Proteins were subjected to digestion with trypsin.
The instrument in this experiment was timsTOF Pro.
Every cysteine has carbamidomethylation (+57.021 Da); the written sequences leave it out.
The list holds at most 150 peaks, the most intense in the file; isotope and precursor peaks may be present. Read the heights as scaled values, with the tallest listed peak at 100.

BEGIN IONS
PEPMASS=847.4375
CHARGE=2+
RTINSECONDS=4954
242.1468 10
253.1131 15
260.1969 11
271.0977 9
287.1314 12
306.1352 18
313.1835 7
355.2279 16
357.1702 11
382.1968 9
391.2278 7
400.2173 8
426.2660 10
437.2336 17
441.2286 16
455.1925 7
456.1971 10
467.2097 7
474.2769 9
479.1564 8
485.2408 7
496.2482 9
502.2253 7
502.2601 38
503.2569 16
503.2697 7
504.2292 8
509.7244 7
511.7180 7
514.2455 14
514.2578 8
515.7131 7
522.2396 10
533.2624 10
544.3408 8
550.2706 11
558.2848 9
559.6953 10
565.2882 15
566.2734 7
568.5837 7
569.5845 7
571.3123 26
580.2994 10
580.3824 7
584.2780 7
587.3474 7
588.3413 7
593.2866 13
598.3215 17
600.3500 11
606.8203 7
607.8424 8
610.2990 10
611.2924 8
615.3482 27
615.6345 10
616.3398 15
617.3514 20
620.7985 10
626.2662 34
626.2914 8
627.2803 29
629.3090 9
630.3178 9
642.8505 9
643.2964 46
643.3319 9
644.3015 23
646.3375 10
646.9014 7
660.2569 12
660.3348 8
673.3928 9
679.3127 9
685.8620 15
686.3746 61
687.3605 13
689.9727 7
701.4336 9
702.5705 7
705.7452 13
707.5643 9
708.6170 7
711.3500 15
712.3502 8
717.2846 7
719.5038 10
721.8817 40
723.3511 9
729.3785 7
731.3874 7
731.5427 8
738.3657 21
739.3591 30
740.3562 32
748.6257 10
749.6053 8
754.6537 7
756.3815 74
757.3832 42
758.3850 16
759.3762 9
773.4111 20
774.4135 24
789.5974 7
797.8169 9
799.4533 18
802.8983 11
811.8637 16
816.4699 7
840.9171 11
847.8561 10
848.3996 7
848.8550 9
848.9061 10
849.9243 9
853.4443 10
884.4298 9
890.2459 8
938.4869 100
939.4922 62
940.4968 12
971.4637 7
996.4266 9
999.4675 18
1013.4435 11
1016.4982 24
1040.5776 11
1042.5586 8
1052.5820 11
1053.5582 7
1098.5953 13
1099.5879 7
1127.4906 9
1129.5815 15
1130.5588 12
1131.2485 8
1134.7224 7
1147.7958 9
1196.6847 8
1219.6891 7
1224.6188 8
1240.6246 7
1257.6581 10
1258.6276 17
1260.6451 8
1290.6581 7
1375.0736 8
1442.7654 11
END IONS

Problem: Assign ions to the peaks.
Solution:
253.1131 y2 +SF
437.2336 y4 +IA
565.2882 y5 +Q
938.4869 y8 +PYL
287.1314 b3 +SAQ
400.2173 b4 +L
514.2578 b5 +N
643.2964 b6 +E
756.3815 b7 +L
853.4443 b8 +P
1016.4982 b9 +Y
1129.5815 b10 +L
1257.6581 b11 +Q
496.2482 b5-H2O
626.2662 b6-NH3
738.3657 b7-H2O
739.3591 b7-NH3
999.4675 b9-NH3
1240.6246 b11-NH3
313.1835 internal AQL
355.2279 internal LQI
426.2660 internal LQIA
502.2601 internal PYLQ
615.3482 internal PYLQI
644.3015 b6 iso1
757.3832 b7 iso1
758.3850 b7 iso2
939.4922 y8 iso1
940.4968 y8 iso2

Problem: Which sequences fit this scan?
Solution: SAQLNELPYLQIASF
Estimated confidence: 0.99

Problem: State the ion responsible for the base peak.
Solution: m/z 938.4869 corresponds to y8, i.e. the last 8 residues (PYLQIASF), charge 1+.

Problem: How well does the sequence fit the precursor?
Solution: Compared with the calculated m/z (847.4434), the error amounts to -7.0 ppm.